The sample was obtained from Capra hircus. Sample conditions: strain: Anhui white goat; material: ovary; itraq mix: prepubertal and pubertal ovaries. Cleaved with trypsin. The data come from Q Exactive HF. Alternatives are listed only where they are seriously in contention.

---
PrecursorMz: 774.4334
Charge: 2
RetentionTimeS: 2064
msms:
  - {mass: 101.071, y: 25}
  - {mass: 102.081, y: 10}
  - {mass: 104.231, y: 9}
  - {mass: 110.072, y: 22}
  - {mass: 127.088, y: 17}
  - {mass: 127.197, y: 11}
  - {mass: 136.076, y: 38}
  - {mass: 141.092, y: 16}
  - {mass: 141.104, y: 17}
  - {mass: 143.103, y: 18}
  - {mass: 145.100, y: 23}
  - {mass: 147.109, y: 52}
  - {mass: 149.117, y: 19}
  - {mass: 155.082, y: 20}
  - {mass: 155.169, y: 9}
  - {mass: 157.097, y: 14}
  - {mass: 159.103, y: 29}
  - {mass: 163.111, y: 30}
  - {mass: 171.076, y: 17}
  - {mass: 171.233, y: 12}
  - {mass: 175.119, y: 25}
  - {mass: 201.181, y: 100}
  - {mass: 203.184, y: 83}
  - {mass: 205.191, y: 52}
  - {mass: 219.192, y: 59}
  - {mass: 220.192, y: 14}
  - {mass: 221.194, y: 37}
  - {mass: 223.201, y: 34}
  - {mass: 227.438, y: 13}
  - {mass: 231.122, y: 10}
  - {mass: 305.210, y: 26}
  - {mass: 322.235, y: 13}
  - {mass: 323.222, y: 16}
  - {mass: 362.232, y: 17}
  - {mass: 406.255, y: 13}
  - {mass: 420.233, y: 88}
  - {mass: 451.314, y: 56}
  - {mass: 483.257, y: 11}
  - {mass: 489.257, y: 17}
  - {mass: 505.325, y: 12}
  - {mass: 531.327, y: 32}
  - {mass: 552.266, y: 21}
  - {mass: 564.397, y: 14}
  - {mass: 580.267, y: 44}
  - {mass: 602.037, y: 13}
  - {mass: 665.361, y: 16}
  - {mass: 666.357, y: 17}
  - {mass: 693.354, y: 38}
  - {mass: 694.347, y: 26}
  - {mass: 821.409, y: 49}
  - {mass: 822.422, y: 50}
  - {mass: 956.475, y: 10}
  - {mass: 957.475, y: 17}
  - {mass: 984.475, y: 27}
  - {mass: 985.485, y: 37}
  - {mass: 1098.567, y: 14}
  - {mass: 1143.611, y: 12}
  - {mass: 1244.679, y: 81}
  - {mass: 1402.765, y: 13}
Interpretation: (+304.21)-DC(+57.02)IQYIK(+304.21) - firm, 98%
Formula: C55[13C]14H114N16[15N]2O19S
Calculated mass: 1546.8639 Da
Error: -7.5 ppm
Bond coverage: 6 of 6
Protein's organism: Capra hircus
Precursor neutral mass: 1546.852 Da
Residues the ladder does not order: none
Peak identities:
| m/z | ion |
|---|---|
| 101.071 | Imm-Q |
| 136.076 | Imm-Y |
| 305.210 | cleaved tag |
| 420.233 | b1 |
| 451.314 | y1 |
| 552.266 | a2 |
| 564.397 | y2 |
| 580.267 | b2 |
| 665.361 | a3 |
| 693.354 | b3 |
| 821.409 | b4 |
| 956.475 | a5 |
| 984.475 | b5 |